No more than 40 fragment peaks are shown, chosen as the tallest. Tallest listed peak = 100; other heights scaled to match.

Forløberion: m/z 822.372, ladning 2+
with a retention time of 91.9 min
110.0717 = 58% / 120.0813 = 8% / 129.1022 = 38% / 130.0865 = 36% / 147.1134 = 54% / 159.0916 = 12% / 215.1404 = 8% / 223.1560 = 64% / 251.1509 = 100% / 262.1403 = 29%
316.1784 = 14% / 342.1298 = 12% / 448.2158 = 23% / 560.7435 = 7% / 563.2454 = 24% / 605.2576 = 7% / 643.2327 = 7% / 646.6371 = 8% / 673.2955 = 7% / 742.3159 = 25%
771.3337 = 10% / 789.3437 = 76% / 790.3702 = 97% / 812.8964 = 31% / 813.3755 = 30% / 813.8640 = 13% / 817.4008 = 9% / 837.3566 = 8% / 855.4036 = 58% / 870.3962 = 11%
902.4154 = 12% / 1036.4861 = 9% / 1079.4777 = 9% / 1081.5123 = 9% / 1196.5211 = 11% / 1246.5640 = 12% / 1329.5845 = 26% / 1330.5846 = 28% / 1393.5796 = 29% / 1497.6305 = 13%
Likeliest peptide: HLM[+15.9949]SQELPEDWDK 99%
Elemental formula: C71H106N18O25S
Protein: Protein disulfide-isomerase (P4HB, P07237)
Position in protein: 354-366
Species: Homo sapiens
Observed mass: 1642.729 Da
Order not shown by the fragments: H1-L2, S4-E6, P8-E9
Annotation:
110.0717,H immonium
129.1022,y1-H2O+
130.0865,y1-NH3+
147.1134,y1+
159.0916,W immonium
223.1560,a2+
251.1509,b2+
262.1403,y2+
342.1298,internal PED
448.2158,y3+
563.2454,y4+
643.2327,internal PEDWD
742.3159,b6+
771.3337,y6-H2O+
789.3437,y6+
790.3702,precursor-CH4SO++
813.3755,precursor-H2O++
813.8640,precursor-NH3++
855.4036,b7+
902.4154,y7+
1081.5123,b9+
1196.5211,b10+
1246.5640,y10+
1393.5796,y11+
1497.6305,b12+

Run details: Sample species: Homo sapiens. Experimental condition: method: Q Exactive, LC-MS/MS. Fragmentation mode: HCD.